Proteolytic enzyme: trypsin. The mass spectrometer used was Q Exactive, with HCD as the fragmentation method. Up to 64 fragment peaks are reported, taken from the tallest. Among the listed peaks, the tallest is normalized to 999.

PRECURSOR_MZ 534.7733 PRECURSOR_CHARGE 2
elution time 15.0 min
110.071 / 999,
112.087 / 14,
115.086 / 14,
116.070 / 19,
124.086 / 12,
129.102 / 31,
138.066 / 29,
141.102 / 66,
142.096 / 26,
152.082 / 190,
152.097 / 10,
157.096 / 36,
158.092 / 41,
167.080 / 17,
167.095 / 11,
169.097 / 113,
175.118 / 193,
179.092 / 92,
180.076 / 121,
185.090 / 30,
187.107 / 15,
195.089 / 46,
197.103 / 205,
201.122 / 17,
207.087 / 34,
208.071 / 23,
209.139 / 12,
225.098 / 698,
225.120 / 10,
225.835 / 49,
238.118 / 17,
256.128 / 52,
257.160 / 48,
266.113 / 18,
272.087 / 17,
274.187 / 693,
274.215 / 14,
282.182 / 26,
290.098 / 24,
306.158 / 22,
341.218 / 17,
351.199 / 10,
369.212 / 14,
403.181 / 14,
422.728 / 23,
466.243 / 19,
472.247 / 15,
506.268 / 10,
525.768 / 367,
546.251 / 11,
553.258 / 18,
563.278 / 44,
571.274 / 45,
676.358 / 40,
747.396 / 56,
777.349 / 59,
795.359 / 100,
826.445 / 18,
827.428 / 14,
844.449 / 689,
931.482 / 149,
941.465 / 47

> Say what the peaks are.
y1	175.118
y2	274.187
y5	563.278
y6	676.358
y7	747.396
y8	844.449
y8++	422.728
y9	931.482
y9++	466.243
b2	225.098
b5	506.268
b8	795.359
y1-NH3	158.092
y2-NH3	257.160
y5-NH3	546.251
y8-H2O	826.445
y8-NH3	827.428
b2-H2O	207.087
b8-H2O	777.349
a2	197.103
p-H2O++	525.768
int. PA-CO	141.102
int. SP-CO	157.096
int. SP-H2O	167.080
int. PA	169.097
int. SP	185.090
int. LS	201.122
int. SPA-H2O	238.118
int. SPA	256.128
int. SSD-H2O	272.087
int. PAL	282.182
int. SSD	290.098
int. SPAL	369.212
int. LSSD	403.181
int. PALSSD	571.274
imm(H)	110.071
imm(R-NH3)	112.087

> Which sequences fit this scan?
1. HSPALSSDVR 0.99

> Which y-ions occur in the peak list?
y1, y2, y5, y6, y7, y8 and y9.

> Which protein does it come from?
AT-rich interactive domain-containing protein 2 (ARID2, Q68CP9), residues 1495 to 1504.

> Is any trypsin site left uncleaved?
Missed sites: 0.

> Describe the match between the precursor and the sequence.
The calculated value is m/z 534.7753, and the resulting error is -3.7 ppm.